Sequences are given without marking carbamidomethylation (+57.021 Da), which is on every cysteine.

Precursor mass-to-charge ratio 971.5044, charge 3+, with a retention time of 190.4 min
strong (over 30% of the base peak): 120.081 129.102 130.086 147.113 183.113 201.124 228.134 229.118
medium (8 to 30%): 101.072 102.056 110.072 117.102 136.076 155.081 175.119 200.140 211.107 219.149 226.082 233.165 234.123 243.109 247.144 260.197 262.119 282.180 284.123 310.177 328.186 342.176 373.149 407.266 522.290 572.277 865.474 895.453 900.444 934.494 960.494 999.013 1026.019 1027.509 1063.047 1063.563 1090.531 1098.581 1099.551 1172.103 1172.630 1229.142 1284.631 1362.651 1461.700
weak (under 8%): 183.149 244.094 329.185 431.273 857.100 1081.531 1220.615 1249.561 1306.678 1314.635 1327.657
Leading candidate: EVVQNFAKEFVISDRKELEEDFIK [99%]
PTMs: none
Chemical formula: C132H206N32O42
Calculated monoisotopic mass: 2911.4967 Da
Error: -1.8 ppm
Explained intensity: 68%
Taxon: Homo sapiens
Order taken from the database: E1-V2, A7-K8, F10-E20
Assigned peaks: 147.113 y1, 260.197 y2, 407.266 y3, 522.290 y4, 934.494 y15++, 999.013 y16++, 1098.581 y18++, 1172.103 y19++, 1229.142 y20++, 229.118 b2, 328.186 b3, 129.102 y1-H2O, 130.086 y1-NH3, 1220.615 y20-NH3++, 211.107 b2-H2O, 310.177 b3-H2O, 1027.509 b9-H2O, 102.056 a1, 201.124 a2, 200.140 internal AK, 219.149 internal FV-CO, 228.134 internal VQ, 234.123 internal NF-CO, 243.109 internal QN, 247.144 internal FV, 262.119 internal NF, 342.176 internal VQN, 101.072 imm Q, 120.081 imm F

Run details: The material is from Homo sapiens. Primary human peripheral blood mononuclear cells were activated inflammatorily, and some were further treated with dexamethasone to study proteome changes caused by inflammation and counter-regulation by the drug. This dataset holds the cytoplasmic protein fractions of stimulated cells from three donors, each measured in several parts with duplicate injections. Sample details: material: peripheral blood mononuclear cells; treatment: inflammatory stimulation; extract: cytoplasmic protein fraction; method: Q Exactive, shotgun LC-MS/MS. Enzyme: trypsin. Dissociation method: HCD.